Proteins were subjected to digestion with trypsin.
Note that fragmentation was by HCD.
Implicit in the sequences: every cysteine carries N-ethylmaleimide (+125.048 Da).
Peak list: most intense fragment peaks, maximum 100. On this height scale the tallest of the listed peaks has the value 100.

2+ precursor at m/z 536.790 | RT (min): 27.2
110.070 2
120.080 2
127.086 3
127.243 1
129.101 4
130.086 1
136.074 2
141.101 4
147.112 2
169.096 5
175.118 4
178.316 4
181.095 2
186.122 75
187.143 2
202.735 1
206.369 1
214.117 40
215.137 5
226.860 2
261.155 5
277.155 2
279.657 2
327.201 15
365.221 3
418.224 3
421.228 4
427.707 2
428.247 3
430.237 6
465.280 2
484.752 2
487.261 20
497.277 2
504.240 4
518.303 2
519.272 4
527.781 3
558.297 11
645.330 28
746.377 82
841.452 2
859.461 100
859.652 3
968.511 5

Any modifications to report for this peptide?
None to report.

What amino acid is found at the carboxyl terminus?
R (arginine).

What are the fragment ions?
[(175.12, "y1"), (186.12, "a2"), (187.14, "internal IT-CO"), (214.12, "b2"), (215.14, "internal IT"), (327.20, "b3"), (421.23, "y9-H2O 2+"), (428.25, "b4"), (430.24, "y4"), (487.26, "y5"), (527.78, "prec-H2O 2+"), (558.30, "y6"), (645.33, "y7"), (746.38, "y8"), (841.45, "y9-H2O"), (859.46, "y9")]

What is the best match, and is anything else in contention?
NVITSAGGPTR [0.99]

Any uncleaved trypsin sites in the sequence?
It has none.

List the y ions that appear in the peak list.
y1, y4, y5, y6, y7, y8 and y9.

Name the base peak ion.
m/z 859.461 corresponds to y9, i.e. the last 9 residues (ITSAGGPTR), charge 1+.